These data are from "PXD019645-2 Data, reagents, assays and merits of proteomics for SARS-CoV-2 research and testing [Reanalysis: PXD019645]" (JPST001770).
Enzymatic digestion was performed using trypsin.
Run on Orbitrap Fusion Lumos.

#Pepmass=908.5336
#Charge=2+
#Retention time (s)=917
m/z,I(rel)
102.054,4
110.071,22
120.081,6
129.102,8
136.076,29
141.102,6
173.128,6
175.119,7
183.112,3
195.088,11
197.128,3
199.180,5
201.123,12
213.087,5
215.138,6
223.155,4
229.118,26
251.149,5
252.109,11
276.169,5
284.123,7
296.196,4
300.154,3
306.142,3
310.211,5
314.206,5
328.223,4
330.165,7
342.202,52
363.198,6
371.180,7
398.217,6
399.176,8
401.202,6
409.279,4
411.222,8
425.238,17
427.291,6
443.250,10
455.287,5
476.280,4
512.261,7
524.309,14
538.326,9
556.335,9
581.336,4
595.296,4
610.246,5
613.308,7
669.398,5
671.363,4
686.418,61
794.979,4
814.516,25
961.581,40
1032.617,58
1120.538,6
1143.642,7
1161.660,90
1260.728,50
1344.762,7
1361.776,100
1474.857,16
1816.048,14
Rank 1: LDLITVEAFKPILSTR - 0.99
Formula: C84H142N20O24
Monoisotopic mass: 1815.0506 Da
Cleavages seen: 13 of 15
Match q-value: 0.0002
Observed mass: 1815.053 Da
Residues whose order the peaks leave open: L1-D2, P11-I12
Explained peaks:
  175.119 y1
  276.169 y2
  363.198 y3
  476.280 y4
  686.418 y6
  814.516 y7
  961.581 y8
  1032.617 y9
  1161.660 y10
  581.336 y10^2
  1260.728 y11
  1361.776 y12
  1474.857 y13
  229.118 b2
  342.202 b3
  455.287 b4
  556.335 b5
  669.398 y6-17
  1143.642 y10-18
  538.326 b5-18
  201.123 a2
  314.206 a3
  427.291 a4
  1816.048 prec
  197.128 internal-IT-18
  215.138 internal-IT
  300.154 internal-VEA
  310.211 internal-LIT-18
  328.223 internal-LIT
  330.165 internal-TVE
  401.202 internal-TVEA
  443.250 internal-DLIT
  102.054 imm E
  120.081 imm F